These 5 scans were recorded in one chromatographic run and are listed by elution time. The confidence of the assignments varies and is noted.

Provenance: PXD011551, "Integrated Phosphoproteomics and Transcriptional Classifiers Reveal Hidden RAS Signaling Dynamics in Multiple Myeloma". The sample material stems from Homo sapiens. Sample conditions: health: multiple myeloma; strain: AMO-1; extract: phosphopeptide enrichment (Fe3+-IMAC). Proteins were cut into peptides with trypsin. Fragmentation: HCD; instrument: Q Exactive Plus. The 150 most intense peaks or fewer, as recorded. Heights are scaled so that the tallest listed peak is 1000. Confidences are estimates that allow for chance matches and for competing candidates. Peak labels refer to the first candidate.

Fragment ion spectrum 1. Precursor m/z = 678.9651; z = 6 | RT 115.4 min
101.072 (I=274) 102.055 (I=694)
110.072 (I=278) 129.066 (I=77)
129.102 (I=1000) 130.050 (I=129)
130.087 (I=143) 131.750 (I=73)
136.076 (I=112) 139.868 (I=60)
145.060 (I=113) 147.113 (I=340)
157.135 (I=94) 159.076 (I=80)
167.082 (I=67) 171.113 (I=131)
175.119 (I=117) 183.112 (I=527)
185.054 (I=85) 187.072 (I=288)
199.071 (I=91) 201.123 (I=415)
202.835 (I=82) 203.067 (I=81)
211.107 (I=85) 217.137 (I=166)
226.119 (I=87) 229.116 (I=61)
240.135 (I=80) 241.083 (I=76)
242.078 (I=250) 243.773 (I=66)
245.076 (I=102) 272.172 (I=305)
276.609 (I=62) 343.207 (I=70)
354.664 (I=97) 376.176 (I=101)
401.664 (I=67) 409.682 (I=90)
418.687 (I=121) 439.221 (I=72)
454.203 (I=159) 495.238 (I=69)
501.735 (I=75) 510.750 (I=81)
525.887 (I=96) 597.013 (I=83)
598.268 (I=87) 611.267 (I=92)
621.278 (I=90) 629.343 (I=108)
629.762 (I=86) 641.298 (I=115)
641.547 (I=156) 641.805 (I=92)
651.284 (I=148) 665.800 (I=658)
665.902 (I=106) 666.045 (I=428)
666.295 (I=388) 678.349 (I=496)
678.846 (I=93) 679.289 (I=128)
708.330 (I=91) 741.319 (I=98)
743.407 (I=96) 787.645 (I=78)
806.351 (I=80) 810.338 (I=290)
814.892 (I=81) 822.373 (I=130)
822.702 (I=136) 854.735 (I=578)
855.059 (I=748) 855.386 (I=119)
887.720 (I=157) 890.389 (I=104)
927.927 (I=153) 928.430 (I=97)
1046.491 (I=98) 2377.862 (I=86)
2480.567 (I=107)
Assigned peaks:
| m/z | ion |
|---|---|
| 147.113 | y(1) |
| 439.221 | y(3) |
| 814.892 | y(14)^2 |
| 927.927 | y(16)^2 |
| 651.284 | b(6) |
| 418.687 | b(8)^2 |
| 454.203 | b(9)^2 |
| 510.750 | b(10)^2 |
| 129.102 | y(1)-H2O |
| 130.087 | y(1)-NH3 |
| 211.107 | y(3)-H2O^2 |
| 376.176 | b(3)-H2O |
| 409.682 | b(8)-H2O^2 |
| 890.389 | b(9)-NH3 |
| 501.735 | b(10)-H2O^2 |
| 101.072 | a(1) |
| 102.055 | Imm-E |
| 110.072 | Imm-H |
| 136.076 | Imm-Y |
| 928.430 | y(16)^2 isotope |
Peptide: QQHEGAQGALDSGEPPQC[+57.0215]RS[+79.9663]PEGEQEDRPGLHAYEK via the M+1 peak (prob. 40%) / QQHEGAQGALDS[+79.9663]GEPPQC[+57.0215]RSPEGEQEDRPGLHAYEK via the M+1 peak (prob. 20%)
The fragments leave the site open.

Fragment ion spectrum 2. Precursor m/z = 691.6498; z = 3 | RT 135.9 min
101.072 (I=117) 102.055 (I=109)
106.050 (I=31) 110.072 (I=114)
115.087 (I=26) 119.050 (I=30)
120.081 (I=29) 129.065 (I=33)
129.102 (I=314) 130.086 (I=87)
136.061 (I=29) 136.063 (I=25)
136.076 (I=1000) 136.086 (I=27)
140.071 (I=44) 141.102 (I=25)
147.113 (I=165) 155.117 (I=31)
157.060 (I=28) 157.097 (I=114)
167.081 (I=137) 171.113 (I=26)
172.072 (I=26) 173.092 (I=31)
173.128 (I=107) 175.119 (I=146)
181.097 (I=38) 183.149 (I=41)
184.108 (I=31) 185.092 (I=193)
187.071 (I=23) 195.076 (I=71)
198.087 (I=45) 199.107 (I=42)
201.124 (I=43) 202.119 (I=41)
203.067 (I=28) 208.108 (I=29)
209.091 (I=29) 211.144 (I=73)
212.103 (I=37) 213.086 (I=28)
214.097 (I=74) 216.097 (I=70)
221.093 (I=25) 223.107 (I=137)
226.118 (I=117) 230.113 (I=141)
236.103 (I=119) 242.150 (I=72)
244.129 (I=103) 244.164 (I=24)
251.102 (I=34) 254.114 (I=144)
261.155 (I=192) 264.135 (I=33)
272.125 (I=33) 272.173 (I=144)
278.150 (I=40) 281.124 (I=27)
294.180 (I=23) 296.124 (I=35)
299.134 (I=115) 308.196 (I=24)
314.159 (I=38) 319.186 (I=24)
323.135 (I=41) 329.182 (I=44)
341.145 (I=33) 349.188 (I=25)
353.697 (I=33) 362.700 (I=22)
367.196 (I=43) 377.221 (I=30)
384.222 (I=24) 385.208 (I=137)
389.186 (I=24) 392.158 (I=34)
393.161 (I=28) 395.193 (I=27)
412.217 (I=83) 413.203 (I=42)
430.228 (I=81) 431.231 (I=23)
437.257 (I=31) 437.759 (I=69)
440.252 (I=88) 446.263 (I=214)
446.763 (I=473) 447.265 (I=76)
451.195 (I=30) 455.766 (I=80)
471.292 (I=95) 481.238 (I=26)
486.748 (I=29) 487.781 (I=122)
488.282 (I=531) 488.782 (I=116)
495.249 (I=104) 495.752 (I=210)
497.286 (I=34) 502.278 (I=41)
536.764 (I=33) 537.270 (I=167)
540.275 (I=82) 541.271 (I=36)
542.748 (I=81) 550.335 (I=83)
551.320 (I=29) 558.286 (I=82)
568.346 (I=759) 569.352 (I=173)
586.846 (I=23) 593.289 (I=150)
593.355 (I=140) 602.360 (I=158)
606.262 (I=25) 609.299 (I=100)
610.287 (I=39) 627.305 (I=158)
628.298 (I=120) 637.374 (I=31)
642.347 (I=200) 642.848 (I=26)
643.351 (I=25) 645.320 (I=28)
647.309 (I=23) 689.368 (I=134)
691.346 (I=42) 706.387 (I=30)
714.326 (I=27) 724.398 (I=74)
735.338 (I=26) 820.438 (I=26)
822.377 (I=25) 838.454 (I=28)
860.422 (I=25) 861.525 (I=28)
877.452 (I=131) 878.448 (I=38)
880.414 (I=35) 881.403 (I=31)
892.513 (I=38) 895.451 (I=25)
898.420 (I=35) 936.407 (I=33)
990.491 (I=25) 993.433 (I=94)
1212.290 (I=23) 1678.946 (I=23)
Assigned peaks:
| m/z | ion |
|---|---|
| 147.113 | y(1) |
| 261.155 | y(2) |
| 471.292 | y(4) |
| 568.346 | y(5) |
| 735.338 | y(6) |
| 822.377 | y(7) |
| 936.407 | y(8) |
| 993.433 | y(9) |
| 230.113 | b(2) |
| 430.228 | b(4) |
| 558.286 | b(5) |
| 645.320 | b(6) |
| 129.102 | y(1)-H2O |
| 130.086 | y(1)-NH3 |
| 244.129 | y(2)-NH3 |
| 551.320 | y(5)-NH3 |
| 637.374 | y(6)-H3PO4 |
| 319.186 | y(6)-H3PO4^2 |
| 724.398 | y(7)-H3PO4 |
| 362.700 | y(7)-H3PO4^2 |
| 895.451 | y(9)-H3PO4 |
| 212.103 | b(2)-H2O |
| 213.086 | b(2)-NH3 |
| 299.134 | b(3)-H2O |
| 412.217 | b(4)-H2O |
| 413.203 | b(4)-NH3 |
| 540.275 | b(5)-H2O |
| 627.305 | b(6)-H2O |
| 628.298 | b(6)-NH3 |
| 898.420 | b(9)-H2O |
| 101.072 | a(1) |
| 202.119 | a(2) |
| 254.114 | SPS-H2O internal |
| 272.125 | SPS internal |
| 308.196 | PPL internal |
| 329.182 | SIQ internal |
| 136.076 | Imm-Y |
| 431.231 | b(4) isotope |
| 569.352 | y(5) isotope |
Peptide: QTSIQSPSSYGNSS[+79.9663]PPLNK via the M+1 peak (prob. 75%) / QTSIQSPSSYGNS[+79.9663]SPPLNK via the M+1 peak (prob. 20%)
The fragments leave the site open.
Protein match: Tumor protein 63 (TP63, Q9H3D4)
Position in protein: 450-468

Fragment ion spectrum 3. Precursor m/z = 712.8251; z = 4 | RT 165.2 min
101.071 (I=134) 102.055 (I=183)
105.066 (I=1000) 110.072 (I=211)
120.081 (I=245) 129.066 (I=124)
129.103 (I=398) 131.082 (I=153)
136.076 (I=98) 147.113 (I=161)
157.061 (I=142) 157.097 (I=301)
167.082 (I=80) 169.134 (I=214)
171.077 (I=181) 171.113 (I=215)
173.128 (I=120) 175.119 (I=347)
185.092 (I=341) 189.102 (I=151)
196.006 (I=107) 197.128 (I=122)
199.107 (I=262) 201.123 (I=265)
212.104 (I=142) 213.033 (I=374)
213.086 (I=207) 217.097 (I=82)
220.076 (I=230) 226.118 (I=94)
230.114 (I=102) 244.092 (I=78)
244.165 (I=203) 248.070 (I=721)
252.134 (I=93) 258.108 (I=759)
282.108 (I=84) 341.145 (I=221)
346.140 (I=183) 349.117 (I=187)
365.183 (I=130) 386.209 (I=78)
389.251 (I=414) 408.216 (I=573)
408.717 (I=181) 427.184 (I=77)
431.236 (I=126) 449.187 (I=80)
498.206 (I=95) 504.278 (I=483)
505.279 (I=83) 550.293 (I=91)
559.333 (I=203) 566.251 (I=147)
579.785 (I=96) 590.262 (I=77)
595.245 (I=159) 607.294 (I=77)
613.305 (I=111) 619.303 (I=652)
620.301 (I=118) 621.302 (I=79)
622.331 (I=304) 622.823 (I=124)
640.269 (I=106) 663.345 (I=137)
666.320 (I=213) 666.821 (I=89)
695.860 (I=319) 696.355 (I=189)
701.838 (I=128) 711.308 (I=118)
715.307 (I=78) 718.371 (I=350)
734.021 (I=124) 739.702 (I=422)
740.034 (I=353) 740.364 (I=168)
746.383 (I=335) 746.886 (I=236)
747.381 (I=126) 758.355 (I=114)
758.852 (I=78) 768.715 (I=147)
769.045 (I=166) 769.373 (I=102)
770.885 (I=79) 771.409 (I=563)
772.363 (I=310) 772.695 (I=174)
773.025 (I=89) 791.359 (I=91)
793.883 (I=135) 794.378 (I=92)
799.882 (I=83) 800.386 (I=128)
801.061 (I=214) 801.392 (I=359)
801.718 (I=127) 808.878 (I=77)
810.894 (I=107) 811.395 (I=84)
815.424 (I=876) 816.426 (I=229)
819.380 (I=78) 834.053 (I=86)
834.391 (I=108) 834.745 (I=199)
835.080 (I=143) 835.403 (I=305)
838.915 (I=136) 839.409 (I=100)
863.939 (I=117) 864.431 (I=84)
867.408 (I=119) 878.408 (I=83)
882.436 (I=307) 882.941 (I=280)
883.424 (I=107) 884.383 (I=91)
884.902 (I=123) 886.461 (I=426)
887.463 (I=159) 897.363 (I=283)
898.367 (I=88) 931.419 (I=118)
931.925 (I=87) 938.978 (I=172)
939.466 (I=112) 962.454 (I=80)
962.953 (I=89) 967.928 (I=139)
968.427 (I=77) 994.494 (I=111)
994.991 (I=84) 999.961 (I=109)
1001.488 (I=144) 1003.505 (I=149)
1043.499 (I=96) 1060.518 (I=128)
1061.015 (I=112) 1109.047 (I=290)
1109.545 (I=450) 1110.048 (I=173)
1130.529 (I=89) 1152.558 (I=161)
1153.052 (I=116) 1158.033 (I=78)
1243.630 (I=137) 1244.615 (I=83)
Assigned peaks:
| m/z | ion |
|---|---|
| 175.119 | y(1) |
| 389.251 | y(3) |
| 504.278 | y(4) |
| 619.303 | y(5) |
| 718.371 | y(6) |
| 815.424 | y(7) |
| 408.216 | y(7)^2 |
| 886.461 | y(8) |
| 1001.488 | y(9) |
| 1130.529 | y(10) |
| 819.380 | y(14)^2 |
| 931.419 | y(16)^2 |
| 1158.033 | y(20)^2 |
| 772.363 | y(20)^3 |
| 867.408 | y(23)^3 |
| 248.070 | b(2) |
| 349.117 | b(3) |
| 613.305 | y(11)-H2O^2 |
| 838.915 | y(15)-H3PO4^2 |
| 882.436 | y(16)-H3PO4^2 |
| 938.978 | y(17)-H3PO4^2 |
| 1060.518 | y(19)-H3PO4^2 |
| 1109.047 | y(20)-H3PO4^2 |
| 1152.558 | y(21)-H3PO4^2 |
| 967.928 | b(18)-H3PO4^2 |
| 220.076 | a(2) |
| 341.145 | PDQ internal |
| 427.184 | PVDD internal |
| 101.071 | Imm-Q |
| 102.055 | Imm-E |
| 110.072 | Imm-H |
| 408.717 | y(7)^2 isotope |
| 505.279 | y(4) isotope |
| 620.301 | y(5) isotope |
| 621.302 | y(5) 2nd isotope |
| 772.695 | y(20)^3 isotope |
| 773.025 | y(20)^3 2nd isotope |
| 816.426 | y(7) isotope |
| 839.409 | y(15)-H3PO4^2 isotope |
| 882.941 | y(16)-H3PO4^2 isotope |
| 887.463 | y(8) isotope |
| 931.925 | y(16)^2 isotope |
| 968.427 | b(18)-H3PO4^2 isotope |
| 1061.015 | y(19)-H3PO4^2 isotope |
| 1109.545 | y(20)-H3PO4^2 isotope |
| 1110.048 | y(20)-H3PO4^2 2nd isotope |
| 1153.052 | y(21)-H3PO4^2 isotope |
Peptide: SC[+57.0215]TPSPDQISHRAS[+79.9663]LEDAPVDDLTR via the M+1 peak (prob. 85%) / SC[+57.0215]TPSPDQIS[+79.9663]HRASLEDAPVDDLTR via the M+1 peak (prob. 10%)
The fragments leave the site open.
PTMs: carbamidomethylation on C2 and phosphorylation on S14
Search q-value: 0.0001
Protein match: Zinc finger CCCH-type antiviral protein 1 (ZC3HAV1, Q7Z2W4)
Position in protein: 271-295

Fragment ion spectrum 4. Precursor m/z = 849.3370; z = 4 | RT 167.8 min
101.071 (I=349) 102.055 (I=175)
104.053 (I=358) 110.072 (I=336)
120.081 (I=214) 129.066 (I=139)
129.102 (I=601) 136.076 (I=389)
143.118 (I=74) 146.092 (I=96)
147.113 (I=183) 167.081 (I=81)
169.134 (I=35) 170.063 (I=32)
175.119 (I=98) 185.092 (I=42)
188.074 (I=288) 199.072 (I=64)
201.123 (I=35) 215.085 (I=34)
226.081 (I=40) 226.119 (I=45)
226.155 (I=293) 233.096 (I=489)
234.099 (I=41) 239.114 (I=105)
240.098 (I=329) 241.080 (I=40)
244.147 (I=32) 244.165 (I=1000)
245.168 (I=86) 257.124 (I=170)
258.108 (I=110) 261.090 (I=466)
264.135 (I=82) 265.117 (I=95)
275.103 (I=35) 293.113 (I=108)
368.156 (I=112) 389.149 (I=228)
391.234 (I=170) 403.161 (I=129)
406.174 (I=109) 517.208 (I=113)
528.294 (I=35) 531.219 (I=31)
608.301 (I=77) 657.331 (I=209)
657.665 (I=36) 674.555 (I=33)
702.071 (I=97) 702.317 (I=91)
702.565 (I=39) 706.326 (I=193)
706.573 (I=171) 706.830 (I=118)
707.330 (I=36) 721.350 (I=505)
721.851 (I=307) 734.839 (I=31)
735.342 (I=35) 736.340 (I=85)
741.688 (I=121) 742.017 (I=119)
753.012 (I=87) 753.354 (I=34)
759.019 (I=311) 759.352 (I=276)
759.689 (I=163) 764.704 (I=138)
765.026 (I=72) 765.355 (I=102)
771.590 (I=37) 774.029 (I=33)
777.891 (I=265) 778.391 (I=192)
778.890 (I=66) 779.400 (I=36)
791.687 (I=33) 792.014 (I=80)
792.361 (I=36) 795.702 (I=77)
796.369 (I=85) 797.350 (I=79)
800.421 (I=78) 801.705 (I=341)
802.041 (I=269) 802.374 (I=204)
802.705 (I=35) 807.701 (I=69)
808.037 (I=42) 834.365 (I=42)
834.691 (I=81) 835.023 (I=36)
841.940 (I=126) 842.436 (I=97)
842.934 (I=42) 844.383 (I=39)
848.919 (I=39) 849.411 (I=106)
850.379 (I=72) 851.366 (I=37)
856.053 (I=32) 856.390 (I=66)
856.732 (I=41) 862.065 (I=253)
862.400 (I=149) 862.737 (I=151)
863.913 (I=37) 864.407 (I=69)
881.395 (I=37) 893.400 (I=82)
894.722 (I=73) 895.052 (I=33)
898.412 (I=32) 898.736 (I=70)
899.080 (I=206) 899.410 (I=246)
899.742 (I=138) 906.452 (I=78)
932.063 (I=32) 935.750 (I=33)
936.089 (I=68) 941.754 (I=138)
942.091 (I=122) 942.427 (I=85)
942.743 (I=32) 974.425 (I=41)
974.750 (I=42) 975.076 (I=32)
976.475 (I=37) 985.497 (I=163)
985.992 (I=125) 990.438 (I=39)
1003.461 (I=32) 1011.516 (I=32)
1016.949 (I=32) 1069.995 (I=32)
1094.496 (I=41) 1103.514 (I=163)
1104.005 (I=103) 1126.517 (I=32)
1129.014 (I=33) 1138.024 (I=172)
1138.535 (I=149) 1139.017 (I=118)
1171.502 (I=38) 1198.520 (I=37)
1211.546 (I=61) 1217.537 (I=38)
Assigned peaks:
| m/z | ion |
|---|---|
| 147.113 | y(1) |
| 244.165 | y(2) |
| 391.234 | y(3) |
| 528.294 | y(4) |
| 608.301 | y(9)^2 |
| 721.350 | y(11)^2 |
| 777.891 | y(12)^2 |
| 841.940 | y(13)^2 |
| 906.452 | y(14)^2 |
| 985.497 | y(16)^2 |
| 657.331 | y(16)^3 |
| 1126.517 | y(18)^2 |
| 261.090 | b(2) |
| 389.149 | b(3) |
| 517.208 | b(4) |
| 129.102 | y(1)-H2O |
| 226.155 | y(2)-H2O |
| 233.096 | a(2) |
| 101.071 | Imm-Q |
| 102.055 | Imm-E |
| 104.053 | Imm-M |
| 110.072 | Imm-H |
| 120.081 | Imm-F |
| 136.076 | Imm-Y |
| 234.099 | a(2) isotope |
| 245.168 | y(2) isotope |
| 657.665 | y(16)^3 isotope |
| 721.851 | y(11)^2 isotope |
| 778.391 | y(12)^2 isotope |
| 778.890 | y(12)^2 2nd isotope |
| 842.436 | y(13)^2 isotope |
| 842.934 | y(13)^2 2nd isotope |
| 985.992 | y(16)^2 isotope |
Peptide: MEQQYES[+79.9663]S[+79.9663]S[+79.9663]DGTEKLPEREEIC[+57.0215]HFPK (prob. 35%) / MEQQY[+79.9663]ES[+79.9663]S[+79.9663]SDGTEKLPEREEIC[+57.0215]HFPK (prob. 25%) / MEQQY[+79.9663]ESS[+79.9663]S[+79.9663]DGTEKLPEREEIC[+57.0215]HFPK (prob. 15%) / MEQQY[+79.9663]ES[+79.9663]SS[+79.9663]DGTEKLPEREEIC[+57.0215]HFPK (prob. 15%)
The fragments leave the site open.
Protein match: Transcriptional regulator ATRX (ATRX, P46100)
Position in protein: 1005-1030

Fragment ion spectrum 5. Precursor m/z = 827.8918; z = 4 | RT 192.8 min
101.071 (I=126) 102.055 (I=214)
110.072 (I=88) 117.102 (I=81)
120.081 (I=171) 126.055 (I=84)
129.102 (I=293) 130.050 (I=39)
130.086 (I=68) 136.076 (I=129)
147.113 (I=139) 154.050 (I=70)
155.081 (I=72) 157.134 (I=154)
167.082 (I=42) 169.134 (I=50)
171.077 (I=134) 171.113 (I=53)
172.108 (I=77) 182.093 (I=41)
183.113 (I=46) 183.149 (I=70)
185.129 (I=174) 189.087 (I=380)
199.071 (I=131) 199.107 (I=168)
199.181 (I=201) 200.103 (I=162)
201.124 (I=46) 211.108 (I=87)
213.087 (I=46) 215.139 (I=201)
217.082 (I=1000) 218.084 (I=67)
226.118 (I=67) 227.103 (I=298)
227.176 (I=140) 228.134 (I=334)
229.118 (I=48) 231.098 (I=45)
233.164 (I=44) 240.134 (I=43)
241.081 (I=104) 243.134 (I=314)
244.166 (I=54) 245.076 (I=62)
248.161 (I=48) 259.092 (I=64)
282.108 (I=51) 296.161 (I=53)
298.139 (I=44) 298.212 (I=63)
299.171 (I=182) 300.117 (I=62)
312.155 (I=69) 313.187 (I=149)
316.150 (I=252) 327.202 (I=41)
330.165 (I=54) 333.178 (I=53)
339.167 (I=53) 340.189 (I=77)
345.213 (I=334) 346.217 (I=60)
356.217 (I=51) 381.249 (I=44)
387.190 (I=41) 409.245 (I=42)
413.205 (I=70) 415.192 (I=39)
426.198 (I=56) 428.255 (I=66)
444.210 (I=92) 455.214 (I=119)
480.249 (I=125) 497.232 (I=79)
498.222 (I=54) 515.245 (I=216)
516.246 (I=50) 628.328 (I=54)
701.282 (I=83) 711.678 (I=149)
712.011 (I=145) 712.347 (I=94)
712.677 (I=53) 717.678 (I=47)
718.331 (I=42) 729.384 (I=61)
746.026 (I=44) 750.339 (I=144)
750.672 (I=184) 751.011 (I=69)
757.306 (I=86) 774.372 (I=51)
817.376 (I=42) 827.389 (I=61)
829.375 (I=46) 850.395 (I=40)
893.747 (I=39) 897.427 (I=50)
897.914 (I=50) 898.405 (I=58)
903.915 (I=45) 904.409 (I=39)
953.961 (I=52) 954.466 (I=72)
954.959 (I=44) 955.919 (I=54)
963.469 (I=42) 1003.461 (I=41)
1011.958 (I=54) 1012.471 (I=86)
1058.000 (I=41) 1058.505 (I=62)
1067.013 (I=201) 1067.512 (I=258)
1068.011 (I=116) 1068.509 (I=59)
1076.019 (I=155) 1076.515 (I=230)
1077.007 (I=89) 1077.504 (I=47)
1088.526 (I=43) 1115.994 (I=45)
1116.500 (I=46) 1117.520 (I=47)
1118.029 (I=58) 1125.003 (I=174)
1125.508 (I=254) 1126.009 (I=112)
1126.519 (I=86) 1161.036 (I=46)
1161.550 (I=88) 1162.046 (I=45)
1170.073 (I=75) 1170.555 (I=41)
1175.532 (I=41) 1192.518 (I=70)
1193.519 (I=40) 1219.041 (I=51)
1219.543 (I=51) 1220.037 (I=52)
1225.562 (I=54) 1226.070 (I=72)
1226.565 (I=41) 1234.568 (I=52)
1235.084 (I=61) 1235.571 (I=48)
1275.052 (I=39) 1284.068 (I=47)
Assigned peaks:
| m/z | ion |
|---|---|
| 147.113 | y(1) |
| 248.161 | y(2) |
| 345.213 | y(3) |
| 757.306 | y(7) |
| 1192.518 | y(11) |
| 1011.958 | y(18)^2 |
| 1125.003 | y(20)^2 |
| 750.339 | y(20)^3 |
| 1175.532 | y(21)^2 |
| 1219.041 | y(22)^2 |
| 893.747 | y(24)^3 |
| 217.082 | b(2) |
| 316.150 | b(3) |
| 444.210 | b(4) |
| 515.245 | b(5) |
| 628.328 | b(6) |
| 1058.000 | b(19)^2 |
| 129.102 | y(1)-H2O |
| 130.086 | y(1)-NH3 |
| 327.202 | y(3)-H2O |
| 428.255 | y(4)-H3PO4 |
| 1076.019 | y(20)-H3PO4^2 |
| 1115.994 | y(20)-H2O^2 |
| 1234.568 | y(23)-H3PO4^2 |
| 1275.052 | y(23)-NH3^2 |
| 199.071 | b(2)-H2O |
| 298.139 | b(3)-H2O |
| 426.198 | b(4)-H2O |
| 497.232 | b(5)-H2O |
| 498.222 | b(5)-NH3 |
| 189.087 | a(2) |
| 827.389 | precursor^4 |
| 298.212 | AII internal |
| 299.171 | VQA internal |
| 312.155 | IES-H2O internal |
| 313.187 | QAI internal |
| 330.165 | IES internal |
| 340.189 | PEL internal |
| 356.217 | IIE internal |
| 455.214 | PELD internal |
| 701.282 | PELDMD internal |
| 101.071 | Imm-Q |
| 102.055 | Imm-E |
| 136.076 | Imm-Y |
| 218.084 | b(2) isotope |
| 346.217 | y(3) isotope |
| 516.246 | b(5) isotope |
| 750.672 | y(20)^3 isotope |
| 751.011 | y(20)^3 2nd isotope |
| 1058.505 | b(19)^2 isotope |
| 1076.515 | y(20)-H3PO4^2 isotope |
| 1116.500 | y(20)-H2O^2 isotope |
| 1125.508 | y(20)^2 isotope |
| 1126.009 | y(20)^2 2nd isotope |
| 1126.519 | y(20)^2 3rd isotope |
| 1193.519 | y(11) isotope |
| 1219.543 | y(22)^2 isotope |
| 1220.037 | y(22)^2 2nd isotope |
Peptide: SEVQAIIESTPELDMDKDLSGYKGSST[+79.9663]PTK via the M+2 peak (prob. 55%) / SEVQAIIESTPELDMDKDLSGYKGS[+79.9663]STPTK via the M+2 peak (prob. 15%) / SEVQAIIESTPELDMDKDLSGYKGSS[+79.9663]TPTK via the M+2 peak (prob. 10%) / SEVQAIIESTPELDMDKDLS[+79.9663]GYKGSSTPTK via the M+2 peak (prob. 10%)
The fragments leave the site open.
Protein match: C-Jun-amino-terminal kinase-interacting protein 4 (SPAG9, O60271)
Position in protein: 339-368